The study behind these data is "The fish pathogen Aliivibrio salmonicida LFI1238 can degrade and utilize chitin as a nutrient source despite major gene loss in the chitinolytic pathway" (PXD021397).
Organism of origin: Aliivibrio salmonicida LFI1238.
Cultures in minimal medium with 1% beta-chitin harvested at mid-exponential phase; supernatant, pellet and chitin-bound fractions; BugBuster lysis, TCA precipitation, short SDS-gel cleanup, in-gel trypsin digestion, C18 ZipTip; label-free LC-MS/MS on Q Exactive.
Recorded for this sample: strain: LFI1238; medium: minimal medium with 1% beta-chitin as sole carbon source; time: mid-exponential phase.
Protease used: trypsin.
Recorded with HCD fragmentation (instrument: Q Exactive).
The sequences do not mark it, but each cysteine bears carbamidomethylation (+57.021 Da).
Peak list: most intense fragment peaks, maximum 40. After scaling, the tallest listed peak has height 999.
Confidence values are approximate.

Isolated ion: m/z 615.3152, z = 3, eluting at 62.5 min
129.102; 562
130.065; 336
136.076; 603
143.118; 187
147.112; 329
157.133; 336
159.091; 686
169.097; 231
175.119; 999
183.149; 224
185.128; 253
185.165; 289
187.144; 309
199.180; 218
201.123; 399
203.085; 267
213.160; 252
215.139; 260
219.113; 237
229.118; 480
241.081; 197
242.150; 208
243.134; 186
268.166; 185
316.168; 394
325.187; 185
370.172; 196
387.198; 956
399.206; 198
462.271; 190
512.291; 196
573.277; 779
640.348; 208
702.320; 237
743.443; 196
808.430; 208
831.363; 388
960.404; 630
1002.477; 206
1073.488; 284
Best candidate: MALLQTLIEEEWPDR (very high)
PTMs: none | Precursor error: +2.8 ppm | Backbone bonds with an ion: 9 of 14 | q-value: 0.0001 | Source protein: ATP-dependent RNA helicase RhlB (rhlB, B6EPA4) | Protein positions: 244-258 | Species: Aliivibrio salmonicida | Measured neutral mass: 1842.924 Da | Stretches of unproven order: M1-A2, L4-L7, P13-D14
Peak labels:
175.119: y(1)+
387.198: y(3)+
573.277: y(4)+
702.320: y(5)+
831.363: y(6)+
960.404: y(7)+
1073.488: y(8)+
203.085: b(2)+
316.168: b(3)+
370.172: y(3)-NH3+
640.348: b(6)-H2O+
157.133: internal-AL-CO
185.128: internal-AL
187.144: internal-TL-CO
215.139: internal-TL
242.150: internal-LQ
243.134: internal-IE
159.091: immonium W